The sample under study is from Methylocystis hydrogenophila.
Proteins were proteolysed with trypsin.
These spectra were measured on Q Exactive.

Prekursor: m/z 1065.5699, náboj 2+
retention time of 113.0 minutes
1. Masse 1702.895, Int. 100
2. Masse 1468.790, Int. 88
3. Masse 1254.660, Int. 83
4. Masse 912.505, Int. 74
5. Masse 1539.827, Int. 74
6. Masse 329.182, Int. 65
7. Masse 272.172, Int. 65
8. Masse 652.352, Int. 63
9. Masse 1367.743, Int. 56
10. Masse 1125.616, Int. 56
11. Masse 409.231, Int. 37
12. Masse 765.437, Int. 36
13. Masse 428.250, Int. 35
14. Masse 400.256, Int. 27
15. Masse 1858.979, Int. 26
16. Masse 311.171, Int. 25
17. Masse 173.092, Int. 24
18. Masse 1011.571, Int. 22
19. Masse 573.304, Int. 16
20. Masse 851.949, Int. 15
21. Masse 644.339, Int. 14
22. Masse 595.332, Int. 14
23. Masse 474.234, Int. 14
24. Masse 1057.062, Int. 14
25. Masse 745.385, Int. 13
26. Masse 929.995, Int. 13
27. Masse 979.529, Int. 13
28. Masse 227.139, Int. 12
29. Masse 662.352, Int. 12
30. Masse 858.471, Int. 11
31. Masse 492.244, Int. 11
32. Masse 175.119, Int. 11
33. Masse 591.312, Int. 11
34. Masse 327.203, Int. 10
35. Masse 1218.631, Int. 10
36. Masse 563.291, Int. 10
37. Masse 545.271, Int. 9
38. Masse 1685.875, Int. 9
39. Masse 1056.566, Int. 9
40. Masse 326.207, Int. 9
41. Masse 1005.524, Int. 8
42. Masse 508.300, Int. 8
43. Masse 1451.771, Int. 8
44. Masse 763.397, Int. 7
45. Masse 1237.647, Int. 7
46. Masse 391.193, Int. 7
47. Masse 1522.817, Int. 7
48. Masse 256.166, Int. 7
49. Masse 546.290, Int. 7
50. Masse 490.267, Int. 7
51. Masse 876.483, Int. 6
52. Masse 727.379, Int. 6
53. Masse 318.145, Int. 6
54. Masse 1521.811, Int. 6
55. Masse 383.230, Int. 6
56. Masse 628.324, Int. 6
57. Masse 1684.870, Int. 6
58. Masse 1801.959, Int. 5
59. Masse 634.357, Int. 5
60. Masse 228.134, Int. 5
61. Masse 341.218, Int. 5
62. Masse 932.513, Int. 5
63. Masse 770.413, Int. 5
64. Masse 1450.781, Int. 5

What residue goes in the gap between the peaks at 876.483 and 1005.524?
The separation is 129.041, consistent with glutamate (E) at residue mass 129.043.

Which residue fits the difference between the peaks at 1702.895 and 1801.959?
The gap equals 99.064 and corresponds to valine (V), which has a residue mass of 99.068.

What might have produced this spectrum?
TAVGVYATLENVFLGSVHPR (firm, 99%)

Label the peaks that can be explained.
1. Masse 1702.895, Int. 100 y15
2. Masse 1468.790, Int. 88 y13
3. Masse 1254.660, Int. 83 y11
4. Masse 912.505, Int. 74 y8
5. Masse 1539.827, Int. 74 y14
6. Masse 329.182, Int. 65 b4
7. Masse 272.172, Int. 65 y2
8. Masse 652.352, Int. 63 y6
9. Masse 1367.743, Int. 56 y12
10. Masse 1125.616, Int. 56 y10
11. Masse 409.231, Int. 37 y3
12. Masse 765.437, Int. 36 y7
13. Masse 428.250, Int. 35 b5
14. Masse 400.256, Int. 27 a5
15. Masse 1858.979, Int. 26 b18
16. Masse 311.171, Int. 25 b4-H2O
17. Masse 173.092, Int. 24 b2
18. Masse 1011.571, Int. 22 y9
19. Masse 573.304, Int. 16 b6-H2O
20. Masse 851.949, Int. 15 y15(2+)
21. Masse 644.339, Int. 14 b7-H2O
22. Masse 595.332, Int. 14 y5
23. Masse 474.234, Int. 14 unknown
24. Masse 1057.062, Int. 14 p-NH3(2+)
25. Masse 745.385, Int. 13 b8-H2O
26. Masse 929.995, Int. 13 b18(2+)
27. Masse 979.529, Int. 13 y18(2+)
28. Masse 227.139, Int. 12 unknown
29. Masse 662.352, Int. 12 b7
30. Masse 858.471, Int. 11 b9-H2O
31. Masse 492.244, Int. 11 unknown
32. Masse 175.119, Int. 11 y1
33. Masse 591.312, Int. 11 b6
34. Masse 327.203, Int. 10 AVGV internal
35. Masse 1218.631, Int. 10 b12
36. Masse 563.291, Int. 10 unknown
37. Masse 545.271, Int. 9 unknown
38. Masse 1685.875, Int. 9 y15-NH3
39. Masse 1056.566, Int. 9 p-H2O(2+)
40. Masse 326.207, Int. 9 unknown
41. Masse 1005.524, Int. 8 b10
42. Masse 508.300, Int. 8 y4
43. Masse 1451.771, Int. 8 y13-NH3
44. Masse 763.397, Int. 7 b8
45. Masse 1237.647, Int. 7 unknown
46. Masse 391.193, Int. 7 unknown
47. Masse 1522.817, Int. 7 y14-H2O iso1
48. Masse 256.166, Int. 7 VGV internal
49. Masse 546.290, Int. 7 unknown
50. Masse 490.267, Int. 7 unknown
51. Masse 876.483, Int. 6 b9
52. Masse 727.379, Int. 6 unknown
53. Masse 318.145, Int. 6 unknown
54. Masse 1521.811, Int. 6 y14-H2O
55. Masse 383.230, Int. 6 unknown
56. Masse 628.324, Int. 6 unknown
57. Masse 1684.870, Int. 6 y15-H2O
58. Masse 1801.959, Int. 5 y16
59. Masse 634.357, Int. 5 a7
60. Masse 228.134, Int. 5 AVG internal
61. Masse 341.218, Int. 5 unknown
62. Masse 932.513, Int. 5 unknown
63. Masse 770.413, Int. 5 y14(2+)
64. Masse 1450.781, Int. 5 y13-H2O

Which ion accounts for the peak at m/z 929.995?
That peak, m/z 929.995, is b18(2+): the first 18 residues (TAVGVYATLENVFLGSVH), charge 2+.

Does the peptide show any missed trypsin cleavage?
The peptide contains none.

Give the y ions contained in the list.
y1, y2, y3, y4, y5, y6, y7, y8, y9, y10, y11, y12, y13, y14, y15, y16 and y18.

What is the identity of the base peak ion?
m/z 1702.895 is labelled y15, which refers to the last 15 residues (YATLENVFLGSVHPR), charge 1+.